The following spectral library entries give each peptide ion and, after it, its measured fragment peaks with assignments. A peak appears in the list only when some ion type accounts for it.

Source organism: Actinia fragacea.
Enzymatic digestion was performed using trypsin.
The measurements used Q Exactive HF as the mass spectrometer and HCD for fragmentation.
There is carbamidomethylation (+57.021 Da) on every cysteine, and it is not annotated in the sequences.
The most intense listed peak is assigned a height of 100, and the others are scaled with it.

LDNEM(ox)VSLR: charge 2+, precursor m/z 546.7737
[
mass_to_charge: 102.0556 rel: 17 id: Imm-E
mass_to_charge: 175.1194 rel: 65 id: y1+
mass_to_charge: 201.1238 rel: 82 id: a2+
mass_to_charge: 229.1188 rel: 78 id: b2+
mass_to_charge: 244.0934 rel: 19 id: NE internal
mass_to_charge: 288.2034 rel: 21 id: y2+
mass_to_charge: 343.1620 rel: 17 id: b3+
mass_to_charge: 375.2354 rel: 100 id: y3+
mass_to_charge: 474.3039 rel: 81 id: y4+
mass_to_charge: 557.3412 rel: 49 id: y5-CH4SO+
mass_to_charge: 621.3391 rel: 66 id: y5+
mass_to_charge: 686.3840 rel: 38 id: y6-CH4SO+
mass_to_charge: 750.3813 rel: 35 id: y6+
mass_to_charge: 800.4265 rel: 83 id: y7-CH4SO+
mass_to_charge: 864.4301 rel: 58 id: y7+
mass_to_charge: 915.4524 rel: 75 id: y8-CH4SO+
mass_to_charge: 962.4285 rel: 20 id: y8-NH3+
mass_to_charge: 979.4577 rel: 63 id: y8+
]
Confidence in the match: 99%

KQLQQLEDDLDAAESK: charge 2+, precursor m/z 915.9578
[
mass_to_charge: 101.0716 rel: 40 id: Imm-Q
mass_to_charge: 129.1027 rel: 100 id: y1-H2O+
mass_to_charge: 147.1132 rel: 39 id: y1+
mass_to_charge: 234.1452 rel: 89 id: y2+
mass_to_charge: 239.1509 rel: 26 id: b2-H2O+
mass_to_charge: 240.1348 rel: 37 id: b2-NH3+
mass_to_charge: 242.1504 rel: 43 id: QL internal
mass_to_charge: 257.1611 rel: 21 id: b2+
mass_to_charge: 345.1777 rel: 25 id: y3-H2O+
mass_to_charge: 370.2455 rel: 31 id: b3+
mass_to_charge: 434.2254 rel: 26 id: y4+
mass_to_charge: 505.2601 rel: 74 id: y5+
mass_to_charge: 620.2874 rel: 32 id: y6+
mass_to_charge: 733.3691 rel: 25 id: y7+
mass_to_charge: 848.3984 rel: 25 id: y8+
mass_to_charge: 907.4442 rel: 32 id: p-NH3++
mass_to_charge: 963.4157 rel: 23 id: y9+
mass_to_charge: 1092.4689 rel: 55 id: y10+
mass_to_charge: 1205.5419 rel: 45 id: y11+
mass_to_charge: 1316.5786 rel: 20 id: y12-NH3+
mass_to_charge: 1326.6501 rel: 32 id: b11+
mass_to_charge: 1333.5989 rel: 22 id: y12+
mass_to_charge: 1574.7540 rel: 42 id: y14+
]
Confidence in the match: 99%

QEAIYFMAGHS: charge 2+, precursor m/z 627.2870
[
mass_to_charge: 101.0715 rel: 39 id: a1+
mass_to_charge: 102.0555 rel: 35 id: Imm-E
mass_to_charge: 104.0534 rel: 35 id: Imm-M
mass_to_charge: 110.0718 rel: 94 id: Imm-H
mass_to_charge: 120.0812 rel: 100 id: Imm-F
mass_to_charge: 129.0662 rel: 22 id: AG internal
mass_to_charge: 136.0759 rel: 88 id: Imm-Y
mass_to_charge: 195.0881 rel: 32 id: GH internal
mass_to_charge: 225.0983 rel: 23 id: y2-H2O+
mass_to_charge: 230.1140 rel: 28 id: a2+
mass_to_charge: 240.0980 rel: 30 id: b2-H2O+
mass_to_charge: 243.1093 rel: 51 id: y2+
mass_to_charge: 258.1088 rel: 36 id: b2+
mass_to_charge: 300.1306 rel: 47 id: y3+
mass_to_charge: 311.1357 rel: 45 id: b3-H2O+
mass_to_charge: 312.1191 rel: 25 id: b3-NH3+
mass_to_charge: 329.1459 rel: 41 id: b3+
mass_to_charge: 371.1678 rel: 33 id: y4+
mass_to_charge: 424.2195 rel: 27 id: b4-H2O+
mass_to_charge: 502.2091 rel: 31 id: y5+
mass_to_charge: 649.2765 rel: 44 id: y6+
mass_to_charge: 812.3379 rel: 50 id: y7+
]
Confidence in the match: 99%